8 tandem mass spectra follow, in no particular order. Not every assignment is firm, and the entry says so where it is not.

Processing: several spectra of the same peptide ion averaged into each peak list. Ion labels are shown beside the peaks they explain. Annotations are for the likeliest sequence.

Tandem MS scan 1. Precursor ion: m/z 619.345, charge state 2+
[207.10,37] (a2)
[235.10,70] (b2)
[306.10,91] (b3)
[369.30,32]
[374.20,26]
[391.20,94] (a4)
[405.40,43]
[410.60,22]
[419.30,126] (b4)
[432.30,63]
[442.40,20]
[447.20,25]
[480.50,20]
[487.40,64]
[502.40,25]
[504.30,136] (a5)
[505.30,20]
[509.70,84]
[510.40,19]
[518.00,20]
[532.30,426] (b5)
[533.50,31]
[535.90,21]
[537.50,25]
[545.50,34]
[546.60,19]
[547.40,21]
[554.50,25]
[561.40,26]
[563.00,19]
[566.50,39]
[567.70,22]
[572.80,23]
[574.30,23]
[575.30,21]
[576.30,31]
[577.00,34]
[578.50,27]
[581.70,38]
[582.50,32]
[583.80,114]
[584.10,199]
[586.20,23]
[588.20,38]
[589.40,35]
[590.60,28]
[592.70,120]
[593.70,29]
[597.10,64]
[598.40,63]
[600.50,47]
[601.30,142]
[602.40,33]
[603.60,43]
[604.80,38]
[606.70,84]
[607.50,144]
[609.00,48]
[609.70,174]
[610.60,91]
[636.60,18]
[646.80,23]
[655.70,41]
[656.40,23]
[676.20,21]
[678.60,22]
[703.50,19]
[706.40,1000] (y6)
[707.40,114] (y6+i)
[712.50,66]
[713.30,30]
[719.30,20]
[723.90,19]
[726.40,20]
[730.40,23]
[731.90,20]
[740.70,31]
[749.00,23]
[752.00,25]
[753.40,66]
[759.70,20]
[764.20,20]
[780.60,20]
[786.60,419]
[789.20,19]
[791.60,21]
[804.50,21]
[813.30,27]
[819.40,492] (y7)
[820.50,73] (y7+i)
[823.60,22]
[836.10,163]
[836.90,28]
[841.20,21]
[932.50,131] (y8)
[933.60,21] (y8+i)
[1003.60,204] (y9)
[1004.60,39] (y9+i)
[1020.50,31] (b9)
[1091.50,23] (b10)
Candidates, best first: {"YAALLPEYVAK": "99%"}
Chemical formula: C60H92N12O16 | Explained intensity: 45% | From protein: Probable fructose-2,6-bisphosphatase C732.02c (SPAC732.02c, Q9URZ7) | Protein positions: 238-248 | Order not shown by the fragments: Y1-A2, P6-V9

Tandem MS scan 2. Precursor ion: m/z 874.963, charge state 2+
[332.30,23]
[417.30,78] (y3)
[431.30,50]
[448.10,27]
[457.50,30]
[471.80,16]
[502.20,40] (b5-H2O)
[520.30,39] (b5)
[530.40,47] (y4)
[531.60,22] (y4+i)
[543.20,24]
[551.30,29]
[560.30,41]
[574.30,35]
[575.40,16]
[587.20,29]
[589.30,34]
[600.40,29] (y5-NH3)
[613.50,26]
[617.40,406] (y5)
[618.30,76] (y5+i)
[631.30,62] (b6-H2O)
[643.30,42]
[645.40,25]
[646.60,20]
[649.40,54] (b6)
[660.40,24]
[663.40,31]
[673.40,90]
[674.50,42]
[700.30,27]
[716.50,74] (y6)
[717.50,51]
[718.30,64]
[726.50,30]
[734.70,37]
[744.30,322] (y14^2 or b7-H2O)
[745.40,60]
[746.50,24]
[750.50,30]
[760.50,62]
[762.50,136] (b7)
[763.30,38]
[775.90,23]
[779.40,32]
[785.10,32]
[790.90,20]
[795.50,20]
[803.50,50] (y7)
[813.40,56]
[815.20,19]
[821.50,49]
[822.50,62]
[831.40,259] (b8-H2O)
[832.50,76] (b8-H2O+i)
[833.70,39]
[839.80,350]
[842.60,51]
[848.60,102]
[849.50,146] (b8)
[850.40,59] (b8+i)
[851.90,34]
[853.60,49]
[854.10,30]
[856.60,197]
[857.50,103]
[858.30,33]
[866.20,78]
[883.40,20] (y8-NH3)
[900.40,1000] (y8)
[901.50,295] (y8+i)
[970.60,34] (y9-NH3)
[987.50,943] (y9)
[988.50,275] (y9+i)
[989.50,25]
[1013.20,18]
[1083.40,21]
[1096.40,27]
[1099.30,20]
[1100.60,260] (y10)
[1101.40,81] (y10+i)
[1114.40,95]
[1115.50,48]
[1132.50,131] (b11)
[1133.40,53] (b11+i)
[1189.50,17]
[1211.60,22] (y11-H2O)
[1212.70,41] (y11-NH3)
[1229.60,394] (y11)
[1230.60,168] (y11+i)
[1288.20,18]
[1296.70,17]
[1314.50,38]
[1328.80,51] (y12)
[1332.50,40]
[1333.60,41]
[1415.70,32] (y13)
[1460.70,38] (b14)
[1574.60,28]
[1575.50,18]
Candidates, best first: {"YVASVEISPSVSIQNR": "99%"}
Chemical formula: C76H125N21O26 | Explained intensity: 66% | From protein: Exosome complex component rrp42 (rrp42, O60124) | Protein positions: 77-92 | Order not shown by the fragments: Y1-A3, N15-R16

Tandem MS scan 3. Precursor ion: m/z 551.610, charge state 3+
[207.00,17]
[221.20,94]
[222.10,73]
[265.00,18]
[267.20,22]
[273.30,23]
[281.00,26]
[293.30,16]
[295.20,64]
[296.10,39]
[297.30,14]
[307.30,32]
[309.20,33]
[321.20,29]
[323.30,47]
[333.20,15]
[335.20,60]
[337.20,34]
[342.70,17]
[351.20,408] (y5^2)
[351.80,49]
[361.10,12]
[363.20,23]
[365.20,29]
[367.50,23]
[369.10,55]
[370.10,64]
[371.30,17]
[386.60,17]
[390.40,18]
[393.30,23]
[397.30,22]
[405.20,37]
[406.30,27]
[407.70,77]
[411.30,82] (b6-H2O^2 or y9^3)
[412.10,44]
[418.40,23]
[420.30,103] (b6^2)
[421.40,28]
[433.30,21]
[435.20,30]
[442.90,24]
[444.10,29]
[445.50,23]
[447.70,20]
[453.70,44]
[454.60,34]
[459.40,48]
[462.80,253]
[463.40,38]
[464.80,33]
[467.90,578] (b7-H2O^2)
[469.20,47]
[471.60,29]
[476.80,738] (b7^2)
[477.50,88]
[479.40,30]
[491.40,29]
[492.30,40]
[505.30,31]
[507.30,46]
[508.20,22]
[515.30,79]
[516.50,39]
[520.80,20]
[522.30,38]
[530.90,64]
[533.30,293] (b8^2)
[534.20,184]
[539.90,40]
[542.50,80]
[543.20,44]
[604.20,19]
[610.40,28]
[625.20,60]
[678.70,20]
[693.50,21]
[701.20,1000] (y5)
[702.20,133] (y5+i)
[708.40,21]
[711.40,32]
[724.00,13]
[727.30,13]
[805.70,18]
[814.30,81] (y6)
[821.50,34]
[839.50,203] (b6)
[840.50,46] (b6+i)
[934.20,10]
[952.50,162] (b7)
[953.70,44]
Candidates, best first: {"TC[Carbamidomethyl]C[Carbamidomethyl]TRC[Carbamidomethyl]LLRERK": "40%"}

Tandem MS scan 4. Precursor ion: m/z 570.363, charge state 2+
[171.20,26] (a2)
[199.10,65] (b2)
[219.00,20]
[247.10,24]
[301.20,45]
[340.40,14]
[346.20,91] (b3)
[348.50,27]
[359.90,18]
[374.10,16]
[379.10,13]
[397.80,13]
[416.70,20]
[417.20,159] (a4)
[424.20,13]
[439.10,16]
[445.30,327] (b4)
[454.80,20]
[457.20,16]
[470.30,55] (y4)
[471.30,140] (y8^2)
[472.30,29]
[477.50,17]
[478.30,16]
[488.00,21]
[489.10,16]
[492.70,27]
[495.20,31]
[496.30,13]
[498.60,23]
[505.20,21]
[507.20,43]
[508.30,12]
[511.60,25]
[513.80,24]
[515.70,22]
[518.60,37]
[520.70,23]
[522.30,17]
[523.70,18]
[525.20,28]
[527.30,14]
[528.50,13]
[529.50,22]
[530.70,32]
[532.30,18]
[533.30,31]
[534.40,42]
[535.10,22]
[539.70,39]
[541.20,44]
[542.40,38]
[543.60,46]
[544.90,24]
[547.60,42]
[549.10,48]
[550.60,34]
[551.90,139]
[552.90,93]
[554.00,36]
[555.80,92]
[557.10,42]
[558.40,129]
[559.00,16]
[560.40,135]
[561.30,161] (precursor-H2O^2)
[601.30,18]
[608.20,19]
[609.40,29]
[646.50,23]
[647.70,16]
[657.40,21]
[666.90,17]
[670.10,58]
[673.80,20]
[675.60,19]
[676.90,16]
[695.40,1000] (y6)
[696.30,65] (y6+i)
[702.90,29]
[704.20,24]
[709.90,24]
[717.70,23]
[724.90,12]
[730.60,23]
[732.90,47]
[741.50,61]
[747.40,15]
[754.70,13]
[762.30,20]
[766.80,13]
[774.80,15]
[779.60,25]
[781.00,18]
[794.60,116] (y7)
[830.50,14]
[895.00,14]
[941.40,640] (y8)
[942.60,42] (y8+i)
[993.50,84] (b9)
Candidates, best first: {"VVFVPQPLLK": "99%"}
Chemical formula: C57H94N12O12 | Explained intensity: 54% | From protein: Small ribosomal subunit protein eS7 (rps7, Q10101) | Protein positions: 61-70 | Order not shown by the fragments: P5-Q6, P7-L9

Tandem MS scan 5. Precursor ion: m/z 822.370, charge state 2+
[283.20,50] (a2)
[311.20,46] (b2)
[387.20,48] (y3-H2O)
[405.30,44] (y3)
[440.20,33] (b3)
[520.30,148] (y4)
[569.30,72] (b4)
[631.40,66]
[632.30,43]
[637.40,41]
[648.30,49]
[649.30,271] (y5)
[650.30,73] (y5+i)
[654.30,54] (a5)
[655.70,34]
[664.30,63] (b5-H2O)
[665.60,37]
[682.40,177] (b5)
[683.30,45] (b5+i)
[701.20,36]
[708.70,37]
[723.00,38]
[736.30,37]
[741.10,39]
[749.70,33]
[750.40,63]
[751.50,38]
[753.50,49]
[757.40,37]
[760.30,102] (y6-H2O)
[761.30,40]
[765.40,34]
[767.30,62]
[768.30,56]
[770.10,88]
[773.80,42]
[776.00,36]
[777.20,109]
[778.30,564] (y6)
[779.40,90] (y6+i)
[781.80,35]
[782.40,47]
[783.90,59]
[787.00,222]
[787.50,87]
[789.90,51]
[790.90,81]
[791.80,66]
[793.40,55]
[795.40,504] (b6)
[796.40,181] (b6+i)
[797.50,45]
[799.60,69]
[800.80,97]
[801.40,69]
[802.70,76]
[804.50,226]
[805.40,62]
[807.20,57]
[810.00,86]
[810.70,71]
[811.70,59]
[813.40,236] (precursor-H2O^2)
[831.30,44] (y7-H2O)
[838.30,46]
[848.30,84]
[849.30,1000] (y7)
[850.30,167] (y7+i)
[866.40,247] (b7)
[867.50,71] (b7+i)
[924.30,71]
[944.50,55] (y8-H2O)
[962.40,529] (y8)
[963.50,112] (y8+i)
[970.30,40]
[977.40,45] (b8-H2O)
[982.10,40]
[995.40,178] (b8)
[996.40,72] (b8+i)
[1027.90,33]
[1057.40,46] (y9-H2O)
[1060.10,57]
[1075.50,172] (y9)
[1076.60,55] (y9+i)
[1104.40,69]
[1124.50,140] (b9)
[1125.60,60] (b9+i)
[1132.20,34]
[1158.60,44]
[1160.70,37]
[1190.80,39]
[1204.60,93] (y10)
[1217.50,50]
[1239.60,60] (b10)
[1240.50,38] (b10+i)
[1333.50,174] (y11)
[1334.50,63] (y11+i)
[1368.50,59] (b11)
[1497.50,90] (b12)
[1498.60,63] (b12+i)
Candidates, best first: {"YFEELLAEEDEEK": "99%"}
Chemical formula: C73H106N14O29 | Explained intensity: 65% | From protein: Nucleolar protein 12 (nop12, O13741) | Protein positions: 102-114 | Order not shown by the fragments: Y1-F2

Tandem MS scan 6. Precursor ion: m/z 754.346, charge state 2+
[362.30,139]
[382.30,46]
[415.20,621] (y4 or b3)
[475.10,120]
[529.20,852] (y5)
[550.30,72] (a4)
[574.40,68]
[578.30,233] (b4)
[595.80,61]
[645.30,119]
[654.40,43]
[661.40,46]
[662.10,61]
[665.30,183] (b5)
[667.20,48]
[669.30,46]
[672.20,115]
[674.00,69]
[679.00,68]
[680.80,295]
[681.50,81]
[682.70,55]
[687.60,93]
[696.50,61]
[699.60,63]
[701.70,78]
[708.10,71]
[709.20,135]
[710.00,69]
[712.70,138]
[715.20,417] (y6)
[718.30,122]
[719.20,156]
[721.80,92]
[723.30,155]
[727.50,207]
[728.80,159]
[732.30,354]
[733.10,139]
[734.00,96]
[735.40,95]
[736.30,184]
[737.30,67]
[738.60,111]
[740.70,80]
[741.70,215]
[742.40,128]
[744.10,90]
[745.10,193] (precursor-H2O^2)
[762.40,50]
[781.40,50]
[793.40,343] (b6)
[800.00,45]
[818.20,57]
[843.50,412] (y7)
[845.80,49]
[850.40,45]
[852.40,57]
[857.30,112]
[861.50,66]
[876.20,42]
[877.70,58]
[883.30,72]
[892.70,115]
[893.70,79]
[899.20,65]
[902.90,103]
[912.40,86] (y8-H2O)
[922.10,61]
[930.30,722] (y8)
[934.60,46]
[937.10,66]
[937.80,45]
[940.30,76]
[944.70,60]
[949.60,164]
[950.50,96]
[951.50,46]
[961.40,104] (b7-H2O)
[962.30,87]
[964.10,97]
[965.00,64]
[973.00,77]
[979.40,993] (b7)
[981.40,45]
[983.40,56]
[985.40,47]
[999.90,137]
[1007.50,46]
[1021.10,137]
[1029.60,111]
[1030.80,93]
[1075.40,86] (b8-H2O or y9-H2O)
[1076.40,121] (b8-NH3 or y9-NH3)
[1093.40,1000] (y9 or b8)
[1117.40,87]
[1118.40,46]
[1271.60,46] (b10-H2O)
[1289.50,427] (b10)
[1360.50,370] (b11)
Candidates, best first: {"WDIYSQWNPVAE": "99%"}
Chemical formula: C71H94N16O21 | Explained intensity: 49% | From protein: Prolyl 3,4-dihydroxylase ofd1 (ofd1, Q11120) | Protein positions: 504-515 | Order not shown by the fragments: W1-Y4, N8-V10

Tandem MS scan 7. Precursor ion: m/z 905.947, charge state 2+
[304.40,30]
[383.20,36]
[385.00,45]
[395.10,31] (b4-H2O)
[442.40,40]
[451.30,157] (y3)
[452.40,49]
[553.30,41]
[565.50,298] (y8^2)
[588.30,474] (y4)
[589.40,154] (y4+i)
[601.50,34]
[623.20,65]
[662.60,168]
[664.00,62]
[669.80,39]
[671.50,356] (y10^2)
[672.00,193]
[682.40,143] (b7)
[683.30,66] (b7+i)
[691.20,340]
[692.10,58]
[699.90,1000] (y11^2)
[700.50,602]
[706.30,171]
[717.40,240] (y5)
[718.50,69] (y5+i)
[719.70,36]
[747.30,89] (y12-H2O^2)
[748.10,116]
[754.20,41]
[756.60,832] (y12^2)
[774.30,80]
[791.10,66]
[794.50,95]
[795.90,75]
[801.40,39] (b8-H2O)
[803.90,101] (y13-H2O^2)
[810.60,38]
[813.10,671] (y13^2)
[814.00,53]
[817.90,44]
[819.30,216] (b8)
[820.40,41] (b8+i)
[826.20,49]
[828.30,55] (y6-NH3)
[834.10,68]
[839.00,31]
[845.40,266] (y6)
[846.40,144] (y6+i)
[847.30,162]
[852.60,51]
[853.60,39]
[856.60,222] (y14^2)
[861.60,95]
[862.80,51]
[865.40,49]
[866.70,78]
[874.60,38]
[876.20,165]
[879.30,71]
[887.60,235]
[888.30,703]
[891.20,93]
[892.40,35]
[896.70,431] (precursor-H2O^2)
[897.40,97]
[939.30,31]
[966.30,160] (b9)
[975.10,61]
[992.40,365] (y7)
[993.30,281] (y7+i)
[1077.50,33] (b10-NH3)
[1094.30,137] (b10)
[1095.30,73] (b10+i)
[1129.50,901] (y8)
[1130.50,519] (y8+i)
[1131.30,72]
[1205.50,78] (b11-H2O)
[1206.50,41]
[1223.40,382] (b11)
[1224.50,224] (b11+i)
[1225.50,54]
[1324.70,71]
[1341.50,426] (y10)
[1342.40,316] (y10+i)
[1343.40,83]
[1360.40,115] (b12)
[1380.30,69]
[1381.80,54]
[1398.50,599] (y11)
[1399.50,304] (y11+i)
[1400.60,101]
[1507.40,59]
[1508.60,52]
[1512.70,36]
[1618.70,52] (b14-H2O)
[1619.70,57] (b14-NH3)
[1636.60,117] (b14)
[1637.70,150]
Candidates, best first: {"VSLLGPDHFQEHFER": "99%"}
Chemical formula: C82H119N23O24 | Explained intensity: 66% | From protein: Probable acetolactate synthase small subunit (SPBC14C8.04, O60086) | Protein positions: 159-173 | Order not shown by the fragments: P6-D7, F13-E14

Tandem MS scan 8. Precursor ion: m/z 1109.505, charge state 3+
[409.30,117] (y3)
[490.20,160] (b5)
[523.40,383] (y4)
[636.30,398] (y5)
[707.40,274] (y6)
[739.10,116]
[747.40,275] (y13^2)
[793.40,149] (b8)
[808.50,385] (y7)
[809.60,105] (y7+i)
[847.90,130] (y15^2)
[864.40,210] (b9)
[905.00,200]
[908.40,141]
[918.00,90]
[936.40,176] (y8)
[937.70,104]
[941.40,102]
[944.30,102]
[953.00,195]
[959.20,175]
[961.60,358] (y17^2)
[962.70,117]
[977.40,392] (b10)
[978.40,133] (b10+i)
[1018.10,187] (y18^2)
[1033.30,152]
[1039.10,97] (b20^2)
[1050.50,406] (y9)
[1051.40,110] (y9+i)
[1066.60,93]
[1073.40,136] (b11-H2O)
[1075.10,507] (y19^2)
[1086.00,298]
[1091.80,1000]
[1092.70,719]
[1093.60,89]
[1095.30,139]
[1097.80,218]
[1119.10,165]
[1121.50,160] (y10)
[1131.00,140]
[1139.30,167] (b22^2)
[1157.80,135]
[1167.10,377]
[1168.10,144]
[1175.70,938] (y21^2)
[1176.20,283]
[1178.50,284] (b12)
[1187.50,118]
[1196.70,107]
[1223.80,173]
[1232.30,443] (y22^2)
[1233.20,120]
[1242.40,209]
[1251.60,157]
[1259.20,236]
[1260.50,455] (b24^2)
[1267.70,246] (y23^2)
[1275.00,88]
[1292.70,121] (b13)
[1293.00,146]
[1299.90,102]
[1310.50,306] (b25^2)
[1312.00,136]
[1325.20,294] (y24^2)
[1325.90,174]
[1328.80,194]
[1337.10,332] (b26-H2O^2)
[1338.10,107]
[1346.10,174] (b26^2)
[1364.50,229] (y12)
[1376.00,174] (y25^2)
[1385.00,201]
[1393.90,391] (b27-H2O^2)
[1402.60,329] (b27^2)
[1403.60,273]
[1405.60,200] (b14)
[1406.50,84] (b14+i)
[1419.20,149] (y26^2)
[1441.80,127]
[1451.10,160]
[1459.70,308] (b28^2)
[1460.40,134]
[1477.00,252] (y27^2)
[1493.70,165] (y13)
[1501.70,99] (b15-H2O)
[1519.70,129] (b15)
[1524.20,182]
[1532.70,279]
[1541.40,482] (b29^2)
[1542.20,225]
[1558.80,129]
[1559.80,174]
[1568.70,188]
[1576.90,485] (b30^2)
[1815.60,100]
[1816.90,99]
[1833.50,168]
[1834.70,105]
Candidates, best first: {"TDSADSTDALNSNLNNTVENEANQTALNYAR": "99%"}
Chemical formula: C133H212N42O58 | Explained intensity: 56% | From protein: General negative regulator of transcription subunit 1 (not1, P87112) | Protein positions: 1336-1366 | Order not shown by the fragments: T1-A4, N11-S12, T17-V18

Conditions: Taxonomy: Schizosaccharomyces pombe. The method of fragmentation was CID. MS2 resolution: low (0.5 m/z tolerance).